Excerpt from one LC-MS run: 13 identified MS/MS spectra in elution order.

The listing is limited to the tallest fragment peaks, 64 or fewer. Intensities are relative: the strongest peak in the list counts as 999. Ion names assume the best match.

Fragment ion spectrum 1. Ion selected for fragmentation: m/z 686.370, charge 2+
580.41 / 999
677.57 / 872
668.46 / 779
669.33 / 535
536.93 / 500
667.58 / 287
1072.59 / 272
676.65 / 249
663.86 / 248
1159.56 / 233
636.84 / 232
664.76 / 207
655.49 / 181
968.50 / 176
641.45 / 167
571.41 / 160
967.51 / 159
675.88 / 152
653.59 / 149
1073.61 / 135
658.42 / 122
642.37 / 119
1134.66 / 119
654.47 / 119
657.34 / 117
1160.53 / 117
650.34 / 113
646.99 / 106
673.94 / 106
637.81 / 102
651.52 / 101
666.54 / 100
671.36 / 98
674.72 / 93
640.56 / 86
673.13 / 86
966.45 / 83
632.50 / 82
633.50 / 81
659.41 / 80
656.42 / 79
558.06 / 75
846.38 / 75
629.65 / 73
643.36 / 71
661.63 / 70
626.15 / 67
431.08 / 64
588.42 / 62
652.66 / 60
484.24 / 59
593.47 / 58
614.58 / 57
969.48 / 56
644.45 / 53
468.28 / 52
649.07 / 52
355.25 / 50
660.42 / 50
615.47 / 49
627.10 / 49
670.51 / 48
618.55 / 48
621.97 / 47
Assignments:
| m/z | ion |
|---|---|
| 588.42 | y5 |
| 846.38 | y7 +EE |
| 1072.59 | y9 +PE |
| 536.93 | y9 2+ |
| 1159.56 | y10 +S |
| 580.41 | y10 2+ |
| 636.84 | y11 2+ +L |
| 655.49 | b6 |
| 966.45 | b9-H2O |
| 571.41 | y5-NH3 or y10-H2O 2+ |
| 677.57 | parent-H2O 2+ |
| 656.42 | b6 iso1 |
| 1073.61 | y9 iso1 |
| 1160.53 | y10 iso1 |
Best candidate: VLSPEEEEAIKK
Probability: 99%
Not ruled out: -

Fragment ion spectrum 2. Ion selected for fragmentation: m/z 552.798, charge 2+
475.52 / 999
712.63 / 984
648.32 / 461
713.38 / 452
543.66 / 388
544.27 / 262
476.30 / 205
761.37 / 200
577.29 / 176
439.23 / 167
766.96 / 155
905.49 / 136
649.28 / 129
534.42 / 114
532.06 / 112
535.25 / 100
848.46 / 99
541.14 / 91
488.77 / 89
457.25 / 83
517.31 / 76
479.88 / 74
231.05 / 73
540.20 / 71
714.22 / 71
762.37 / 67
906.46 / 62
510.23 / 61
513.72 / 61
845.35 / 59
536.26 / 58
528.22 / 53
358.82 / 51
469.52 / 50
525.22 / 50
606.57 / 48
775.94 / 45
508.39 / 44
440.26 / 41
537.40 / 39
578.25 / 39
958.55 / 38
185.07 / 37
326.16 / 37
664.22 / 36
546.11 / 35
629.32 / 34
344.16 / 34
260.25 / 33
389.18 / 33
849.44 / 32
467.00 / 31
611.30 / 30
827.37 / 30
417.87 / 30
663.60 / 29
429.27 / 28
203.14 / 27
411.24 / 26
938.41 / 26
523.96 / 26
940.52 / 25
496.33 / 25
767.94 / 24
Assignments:
| m/z | ion |
|---|---|
| 260.25 | y2 +LK |
| 389.18 | y3 +E |
| 476.30 | y4 +S |
| 577.29 | y5 +T |
| 648.32 | y6 +A |
| 761.37 | y7 +I |
| 848.46 | y8 +S |
| 905.49 | y9 +G |
| 488.77 | y10 2+ +A |
| 517.31 | y11 2+ +G |
| 344.16 | b5 |
| 457.25 | b6 +I |
| 528.22 | b7 +A |
| 629.32 | b8 +T |
| 845.35 | b10 +SE |
| 326.16 | b5-H2O |
| 439.23 | b6-H2O |
| 510.23 | b7-H2O |
| 611.30 | b8-H2O |
| 827.37 | b10-H2O |
| 940.52 | b11-H2O |
| 429.27 | a6 |
| 543.66 | parent-H2O 2+ |
| 440.26 | b6-H2O iso1 |
| 578.25 | y5 iso1 |
| 649.28 | y6 iso1 |
| 762.37 | y7 iso1 |
| 849.44 | y8 iso1 |
| 906.46 | y9 iso1 |
Best candidate: AGAGSIATSELK
Probability: 99%
Not ruled out: -

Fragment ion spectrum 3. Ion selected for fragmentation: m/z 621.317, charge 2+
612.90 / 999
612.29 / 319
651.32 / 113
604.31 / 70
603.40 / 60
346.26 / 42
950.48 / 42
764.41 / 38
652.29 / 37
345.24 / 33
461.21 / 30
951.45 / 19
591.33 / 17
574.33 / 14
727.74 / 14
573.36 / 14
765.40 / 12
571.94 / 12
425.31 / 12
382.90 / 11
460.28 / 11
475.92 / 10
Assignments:
| m/z | ion |
|---|---|
| 651.32 | y5 |
| 764.41 | y6 +L |
| 950.48 | y8 +GE |
| 461.21 | b4-NH3 |
| 612.29 | parent-H2O 2+ |
| 652.29 | y5 iso1 |
| 765.40 | y6 iso1 |
| 951.45 | y8 iso1 |
Best candidate: QYGELPEHIR
Probability: 90%
Not ruled out: -

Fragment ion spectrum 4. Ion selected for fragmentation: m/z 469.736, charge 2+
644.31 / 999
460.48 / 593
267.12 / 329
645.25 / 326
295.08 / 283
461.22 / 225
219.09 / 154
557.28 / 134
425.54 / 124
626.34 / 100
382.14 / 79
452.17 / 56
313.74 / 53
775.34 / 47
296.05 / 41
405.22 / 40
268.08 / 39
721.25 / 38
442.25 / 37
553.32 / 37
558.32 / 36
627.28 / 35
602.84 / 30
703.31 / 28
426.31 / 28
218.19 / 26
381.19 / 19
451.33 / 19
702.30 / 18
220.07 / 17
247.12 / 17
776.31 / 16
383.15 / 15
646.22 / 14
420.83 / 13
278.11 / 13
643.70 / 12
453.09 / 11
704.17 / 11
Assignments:
| m/z | ion |
|---|---|
| 218.19 | y2 +AK |
| 557.28 | y5 +PLE |
| 644.31 | y6 +S |
| 775.34 | y7 +M |
| 295.08 | b2 +YM |
| 382.14 | b3 +S |
| 721.25 | b6 +PLE |
| 442.25 | y4-H2O |
| 626.34 | y6-H2O |
| 313.74 | y6-H2O 2+ |
| 703.31 | b6-H2O |
| 267.12 | a2 |
| 460.48 | parent-H2O 2+ |
| 383.15 | b3 iso1 |
| 558.32 | y5 iso1 |
| 645.25 | y6 iso1 |
| 704.17 | b6-H2O iso1 |
| 776.31 | y7 iso1 |
Best candidate: YMSPLEAK
Probability: 99%
Not ruled out: -

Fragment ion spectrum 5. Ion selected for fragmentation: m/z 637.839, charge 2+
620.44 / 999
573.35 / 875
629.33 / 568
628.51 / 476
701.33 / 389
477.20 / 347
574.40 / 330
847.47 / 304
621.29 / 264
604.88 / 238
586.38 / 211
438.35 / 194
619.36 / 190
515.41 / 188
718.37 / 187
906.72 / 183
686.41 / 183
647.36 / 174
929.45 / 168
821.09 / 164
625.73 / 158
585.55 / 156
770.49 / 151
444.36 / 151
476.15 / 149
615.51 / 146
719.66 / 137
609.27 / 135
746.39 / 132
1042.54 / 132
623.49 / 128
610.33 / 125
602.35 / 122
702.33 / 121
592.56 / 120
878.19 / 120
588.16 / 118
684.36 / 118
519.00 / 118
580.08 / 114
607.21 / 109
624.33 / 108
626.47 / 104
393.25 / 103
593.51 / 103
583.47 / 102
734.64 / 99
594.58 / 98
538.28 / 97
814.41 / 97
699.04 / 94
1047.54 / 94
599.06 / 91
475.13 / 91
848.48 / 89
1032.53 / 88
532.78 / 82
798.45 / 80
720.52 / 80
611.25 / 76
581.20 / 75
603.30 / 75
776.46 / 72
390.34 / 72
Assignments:
| m/z | ion |
|---|---|
| 390.34 | y3 +QSR |
| 477.20 | y4 +S |
| 647.36 | y6 +GL |
| 718.37 | y7 +A |
| 847.47 | y8 +E |
| 1047.54 | y10 +SL |
| 798.45 | b8 |
| 573.35 | y5-NH3 |
| 701.33 | y7-NH3 |
| 574.40 | y5-NH3 iso1 |
| 702.33 | y7-NH3 iso1 |
| 848.48 | y8 iso1 |
Best candidate: INSLEAGLSQSR
Probability: 99%
Not ruled out: -

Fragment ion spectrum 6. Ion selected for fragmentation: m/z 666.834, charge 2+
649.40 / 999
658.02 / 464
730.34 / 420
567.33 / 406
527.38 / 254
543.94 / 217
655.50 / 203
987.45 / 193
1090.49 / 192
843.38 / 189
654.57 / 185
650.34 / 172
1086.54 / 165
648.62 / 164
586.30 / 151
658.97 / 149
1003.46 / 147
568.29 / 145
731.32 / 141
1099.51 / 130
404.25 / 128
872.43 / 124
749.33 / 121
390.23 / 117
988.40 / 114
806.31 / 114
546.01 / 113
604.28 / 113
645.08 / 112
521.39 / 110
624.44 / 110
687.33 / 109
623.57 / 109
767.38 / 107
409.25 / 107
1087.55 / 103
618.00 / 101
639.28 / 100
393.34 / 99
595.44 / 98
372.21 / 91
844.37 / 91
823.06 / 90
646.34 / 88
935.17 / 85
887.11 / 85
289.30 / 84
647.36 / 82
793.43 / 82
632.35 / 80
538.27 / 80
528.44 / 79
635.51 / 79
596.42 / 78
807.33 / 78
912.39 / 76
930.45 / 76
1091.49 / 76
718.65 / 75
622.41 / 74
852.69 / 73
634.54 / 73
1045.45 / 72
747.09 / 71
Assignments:
| m/z | ion |
|---|---|
| 527.38 | y5 |
| 687.33 | y6 +C(cam) |
| 872.43 | y8 +GQ |
| 987.45 | y9 +D |
| 1086.54 | y10 +V |
| 543.94 | y10 2+ |
| 646.34 | b6 |
| 806.31 | b7 +C(cam) |
| 1099.51 | b10 +PPV |
| 658.02 | parent-H2O 2+ |
| 528.44 | y5 iso1 |
| 988.40 | y9 iso1 |
| 1087.55 | y10 iso1 |
Best candidate: FVVDGQC(cam)PPVSK
Probability: 99%
Not ruled out: -

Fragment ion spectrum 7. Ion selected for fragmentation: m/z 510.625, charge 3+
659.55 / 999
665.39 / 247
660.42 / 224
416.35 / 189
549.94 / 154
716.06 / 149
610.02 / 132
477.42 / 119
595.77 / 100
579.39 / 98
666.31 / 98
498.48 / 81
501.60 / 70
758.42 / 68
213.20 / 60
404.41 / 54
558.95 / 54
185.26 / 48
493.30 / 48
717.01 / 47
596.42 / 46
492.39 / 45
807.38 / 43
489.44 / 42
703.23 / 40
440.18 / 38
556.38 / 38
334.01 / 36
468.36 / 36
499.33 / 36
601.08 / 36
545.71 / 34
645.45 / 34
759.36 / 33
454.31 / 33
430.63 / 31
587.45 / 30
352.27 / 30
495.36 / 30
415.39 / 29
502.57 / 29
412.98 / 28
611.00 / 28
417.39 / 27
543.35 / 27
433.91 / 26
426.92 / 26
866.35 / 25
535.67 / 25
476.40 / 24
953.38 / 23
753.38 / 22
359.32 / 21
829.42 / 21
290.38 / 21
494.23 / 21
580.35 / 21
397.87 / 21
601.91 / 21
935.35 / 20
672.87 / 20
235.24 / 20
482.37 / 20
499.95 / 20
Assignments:
| m/z | ion |
|---|---|
| 556.38 | y5 |
| 489.44 | y8 2+ +YEE |
| 610.02 | y10 2+ +QL |
| 659.55 | y11 2+ +V |
| 716.06 | y12 2+ +L |
| 213.20 | b2 +VL |
| 185.26 | a2 |
Best candidate: VLVQLYEEPSKPK
Probability: 98%
Not ruled out: -

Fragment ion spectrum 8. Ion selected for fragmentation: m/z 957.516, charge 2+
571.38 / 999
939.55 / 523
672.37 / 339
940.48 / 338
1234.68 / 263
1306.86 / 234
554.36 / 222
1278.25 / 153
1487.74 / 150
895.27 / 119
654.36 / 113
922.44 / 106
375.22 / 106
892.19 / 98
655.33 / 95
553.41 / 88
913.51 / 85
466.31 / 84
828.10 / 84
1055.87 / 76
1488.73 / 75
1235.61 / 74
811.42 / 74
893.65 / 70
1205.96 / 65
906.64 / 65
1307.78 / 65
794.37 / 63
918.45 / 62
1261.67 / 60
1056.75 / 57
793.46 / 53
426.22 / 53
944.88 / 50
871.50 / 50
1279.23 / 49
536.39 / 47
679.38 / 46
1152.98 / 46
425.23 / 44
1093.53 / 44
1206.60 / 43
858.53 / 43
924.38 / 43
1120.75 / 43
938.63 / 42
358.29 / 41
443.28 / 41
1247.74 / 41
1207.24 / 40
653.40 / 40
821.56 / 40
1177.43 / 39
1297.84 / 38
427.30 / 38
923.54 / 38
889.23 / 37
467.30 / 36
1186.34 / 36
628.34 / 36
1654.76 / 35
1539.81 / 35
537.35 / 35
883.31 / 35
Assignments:
| m/z | ion |
|---|---|
| 375.22 | y3 +DKL |
| 883.31 | y7 |
| 1093.53 | y9 +PL |
| 1261.67 | y11 +PA |
| 1487.74 | y13 +PE |
| 893.65 | y16 2+ +GLK |
| 653.40 | b6 |
| 821.56 | b8 +PA |
| 918.45 | b9 +P |
| 1247.74 | b12 +LSE |
| 1539.81 | b14 +YE |
| 1654.76 | b15 +D |
| 828.10 | b15 2+ |
| 892.19 | b16 2+ +K |
| 358.29 | y3-NH3 |
| 793.46 | a8 |
| 1488.73 | y13 iso1 |
Best candidate: KGLKPEPAPLSEYEDKL
Probability: 90%
Not ruled out: -

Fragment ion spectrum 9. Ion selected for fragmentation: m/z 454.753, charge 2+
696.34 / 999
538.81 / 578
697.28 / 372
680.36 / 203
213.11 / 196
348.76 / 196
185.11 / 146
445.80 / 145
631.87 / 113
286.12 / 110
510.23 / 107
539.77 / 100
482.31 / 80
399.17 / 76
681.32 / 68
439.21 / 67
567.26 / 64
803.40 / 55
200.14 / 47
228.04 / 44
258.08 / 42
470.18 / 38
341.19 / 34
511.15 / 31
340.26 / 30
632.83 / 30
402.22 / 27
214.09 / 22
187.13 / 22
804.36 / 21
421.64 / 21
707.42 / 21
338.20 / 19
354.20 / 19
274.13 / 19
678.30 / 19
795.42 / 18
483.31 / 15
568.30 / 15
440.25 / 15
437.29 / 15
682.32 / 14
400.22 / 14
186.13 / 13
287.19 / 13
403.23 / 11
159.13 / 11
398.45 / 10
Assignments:
| m/z | ion |
|---|---|
| 439.21 | y3 +TYR |
| 510.23 | y4 +A |
| 696.34 | y5 +W |
| 348.76 | y5 2+ |
| 213.11 | b2 +LV |
| 399.17 | b3 +W |
| 470.18 | b4 +A |
| 185.11 | a2 |
| 445.80 | parent-H2O 2+ |
| 400.22 | b3 iso1 |
| 440.25 | y3 iso1 |
| 511.15 | y4 iso1 |
| 697.28 | y5 iso1 |
Best candidate: LVWATYR
Probability: 99%
Not ruled out: -

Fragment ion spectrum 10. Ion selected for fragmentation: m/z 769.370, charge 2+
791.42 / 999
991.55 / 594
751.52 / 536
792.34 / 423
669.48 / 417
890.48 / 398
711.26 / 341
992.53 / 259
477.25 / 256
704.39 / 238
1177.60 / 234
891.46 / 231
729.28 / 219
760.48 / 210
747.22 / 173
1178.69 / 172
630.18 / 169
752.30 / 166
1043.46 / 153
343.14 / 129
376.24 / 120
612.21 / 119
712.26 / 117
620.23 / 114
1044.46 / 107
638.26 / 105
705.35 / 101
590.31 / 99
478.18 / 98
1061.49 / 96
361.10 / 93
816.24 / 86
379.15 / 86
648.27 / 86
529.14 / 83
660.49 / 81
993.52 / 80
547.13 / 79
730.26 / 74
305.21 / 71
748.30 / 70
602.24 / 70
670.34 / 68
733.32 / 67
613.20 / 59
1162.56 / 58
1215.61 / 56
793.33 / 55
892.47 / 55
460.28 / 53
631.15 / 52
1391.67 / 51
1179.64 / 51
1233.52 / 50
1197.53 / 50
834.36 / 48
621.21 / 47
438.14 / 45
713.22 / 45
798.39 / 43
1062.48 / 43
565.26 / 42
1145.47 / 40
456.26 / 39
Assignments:
| m/z | ion |
|---|---|
| 305.21 | y3 +GTK |
| 376.24 | y4 +A |
| 477.25 | y5 +T |
| 590.31 | y6 +I |
| 704.39 | y7 +N |
| 791.42 | y8 +S |
| 890.48 | y9 +V |
| 991.55 | y10 +T |
| 1177.60 | y11 +W |
| 669.48 | y12 2+ +C(cam) |
| 361.10 | b3 +EAC(cam) |
| 547.13 | b4 +W |
| 648.27 | b5 +T |
| 747.22 | b6 +V |
| 834.36 | b7 +S |
| 1061.49 | b9 +NI |
| 1162.56 | b10 +T |
| 1233.52 | b11 +A |
| 460.28 | y5-NH3 |
| 660.49 | y12-H2O 2+ |
| 343.14 | b3-H2O |
| 529.14 | b4-H2O |
| 630.18 | b5-H2O |
| 729.28 | b6-H2O |
| 816.24 | b7-H2O |
| 1043.46 | b9-H2O |
| 1145.47 | b10-NH3 |
| 1215.61 | b11-H2O |
| 620.23 | a5 |
| 760.48 | parent-H2O 2+ |
| 478.18 | y5 iso1 |
| 631.15 | b5-H2O iso1 |
| 705.35 | y7 iso1 |
| 748.30 | b6 iso1 |
| 792.34 | y8 iso1 |
| 891.46 | y9 iso1 |
| 992.53 | y10 iso1 |
| 1062.48 | b9 iso1 |
| 1178.69 | y11 iso1 |
Best candidate: EAC(cam)WTVSNITAGTK
Probability: 99%
Not ruled out: -

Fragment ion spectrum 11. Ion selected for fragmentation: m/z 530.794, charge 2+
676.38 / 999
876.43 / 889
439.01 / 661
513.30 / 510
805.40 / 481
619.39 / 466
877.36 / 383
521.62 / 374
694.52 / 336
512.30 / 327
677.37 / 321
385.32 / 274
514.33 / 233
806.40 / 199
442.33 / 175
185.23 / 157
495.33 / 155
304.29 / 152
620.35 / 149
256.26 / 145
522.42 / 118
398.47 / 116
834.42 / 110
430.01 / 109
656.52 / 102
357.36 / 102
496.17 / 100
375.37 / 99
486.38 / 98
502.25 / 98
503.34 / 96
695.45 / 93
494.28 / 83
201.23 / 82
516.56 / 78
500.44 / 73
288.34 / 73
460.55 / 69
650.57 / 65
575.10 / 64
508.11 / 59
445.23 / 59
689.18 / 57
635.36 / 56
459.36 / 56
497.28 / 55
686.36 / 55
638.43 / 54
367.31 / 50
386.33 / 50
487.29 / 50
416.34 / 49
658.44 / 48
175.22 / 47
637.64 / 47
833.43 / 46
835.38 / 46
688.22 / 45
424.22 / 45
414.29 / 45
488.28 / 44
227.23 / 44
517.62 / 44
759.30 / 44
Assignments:
| m/z | ion |
|---|---|
| 175.22 | y1 +R |
| 288.34 | y2 +L |
| 375.37 | y3 +S |
| 619.39 | y5 +PF |
| 676.38 | y6 +G |
| 805.40 | y7 +E |
| 876.43 | y8 +A |
| 439.01 | y8 2+ |
| 495.33 | y9 2+ +L |
| 185.23 | b2 +AL |
| 256.26 | b3 +A |
| 385.32 | b4 +E |
| 442.33 | b5 +G |
| 686.36 | b7 +PF |
| 486.38 | y9-H2O 2+ |
| 367.31 | b4-H2O |
| 424.22 | b5-H2O |
| 414.29 | a5 |
| 357.36 | a4 or y3-H2O |
| 521.62 | parent-H2O 2+ |
| 386.33 | b4 iso1 |
| 620.35 | y5 iso1 |
| 677.37 | y6 iso1 |
| 806.40 | y7 iso1 |
| 877.36 | y8 iso1 |
Best candidate: ALAEGPFSLR
Probability: 99%
Not ruled out: -

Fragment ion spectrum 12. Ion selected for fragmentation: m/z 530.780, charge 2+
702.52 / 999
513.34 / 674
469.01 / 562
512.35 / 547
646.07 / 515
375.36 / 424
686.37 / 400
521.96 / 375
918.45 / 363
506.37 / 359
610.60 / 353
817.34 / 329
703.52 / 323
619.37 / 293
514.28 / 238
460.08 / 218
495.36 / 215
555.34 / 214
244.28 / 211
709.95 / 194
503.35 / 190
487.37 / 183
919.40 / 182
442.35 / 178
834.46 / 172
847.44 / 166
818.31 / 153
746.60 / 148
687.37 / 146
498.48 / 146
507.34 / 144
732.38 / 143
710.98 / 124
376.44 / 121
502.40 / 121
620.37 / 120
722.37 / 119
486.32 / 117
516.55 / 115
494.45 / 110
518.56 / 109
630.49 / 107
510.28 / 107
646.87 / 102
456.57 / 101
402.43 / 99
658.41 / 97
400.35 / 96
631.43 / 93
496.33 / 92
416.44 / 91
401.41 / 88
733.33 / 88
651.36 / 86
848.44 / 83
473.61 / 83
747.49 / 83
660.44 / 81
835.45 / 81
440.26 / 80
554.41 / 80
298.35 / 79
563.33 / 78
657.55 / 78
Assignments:
| m/z | ion |
|---|---|
| 244.28 | y2 +PK |
| 375.36 | y3 +M |
| 506.37 | y4 +M |
| 619.37 | y5 +L |
| 732.38 | y6 +L |
| 847.44 | y7 +D |
| 918.45 | y8 +A |
| 495.36 | y9 2+ +A |
| 442.35 | b5 |
| 555.34 | b6 +L |
| 686.37 | b7 +M |
| 817.34 | b8 +M |
| 521.96 | parent-H2O 2+ |
| 376.44 | y3 iso1 |
| 507.34 | y4 iso1 |
| 620.37 | y5 iso1 |
| 687.37 | b7 iso1 |
| 733.33 | y6 iso1 |
| 818.31 | b8 iso1 |
| 848.44 | y7 iso1 |
| 919.40 | y8 iso1 |
Best candidate: AAADLLMMPK
Probability: 99%
Not ruled out: -

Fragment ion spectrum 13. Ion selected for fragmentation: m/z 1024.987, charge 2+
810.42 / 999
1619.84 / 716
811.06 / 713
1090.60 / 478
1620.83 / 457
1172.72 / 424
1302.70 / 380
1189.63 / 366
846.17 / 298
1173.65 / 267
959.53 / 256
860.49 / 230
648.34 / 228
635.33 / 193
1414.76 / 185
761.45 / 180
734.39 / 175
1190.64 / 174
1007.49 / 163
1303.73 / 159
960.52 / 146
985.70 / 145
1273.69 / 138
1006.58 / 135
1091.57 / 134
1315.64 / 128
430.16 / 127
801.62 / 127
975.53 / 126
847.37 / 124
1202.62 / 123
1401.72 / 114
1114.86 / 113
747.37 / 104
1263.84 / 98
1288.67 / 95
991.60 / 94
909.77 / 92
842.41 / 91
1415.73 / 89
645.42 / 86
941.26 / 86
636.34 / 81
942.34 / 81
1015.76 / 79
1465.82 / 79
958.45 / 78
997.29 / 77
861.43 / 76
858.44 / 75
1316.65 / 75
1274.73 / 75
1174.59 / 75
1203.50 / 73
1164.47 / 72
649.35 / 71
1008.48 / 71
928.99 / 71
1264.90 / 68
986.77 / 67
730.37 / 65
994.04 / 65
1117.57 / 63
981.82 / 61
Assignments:
| m/z | ion |
|---|---|
| 635.33 | y6 |
| 734.39 | y7 +V |
| 975.53 | y9 +QI |
| 1090.60 | y10 +D |
| 1189.63 | y11 +V |
| 1302.70 | y12 +L |
| 1465.82 | y13 +Y |
| 1619.84 | y15 +PG |
| 810.42 | y15 2+ |
| 846.17 | y16 2+ +A |
| 430.16 | b4 |
| 747.37 | b7 +PGY |
| 860.49 | b8 +L |
| 959.53 | b9 +V |
| 1202.62 | b11 +DQ |
| 1315.64 | b12 +I |
| 1414.76 | b13 +V |
| 801.62 | y15-H2O 2+ |
| 730.37 | b7-NH3 |
| 842.41 | b8-H2O |
| 636.34 | y6 iso1 |
| 861.43 | b8 iso1 |
| 960.52 | b9 iso1 |
| 1091.57 | y10 iso1 |
| 1190.64 | y11 iso1 |
| 1203.50 | b11 iso1 |
| 1303.73 | y12 iso1 |
| 1316.65 | b12 iso1 |
| 1415.73 | b13 iso1 |
| 1620.83 | y15 iso1 |
Best candidate: DDQAPGYLVDQIVDQTGSK
Probability: 99%
Not ruled out: -

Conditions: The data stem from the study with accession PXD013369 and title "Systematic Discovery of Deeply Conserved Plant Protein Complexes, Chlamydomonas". The analysed material came from Chlamydomonas reinhardtii. Experimental condition: run type: fraction series; material: whole cells; fraction: 50. Proteins were digested with trypsin. Fragmentation used: CID. Fragment tolerance: 0.5 m/z.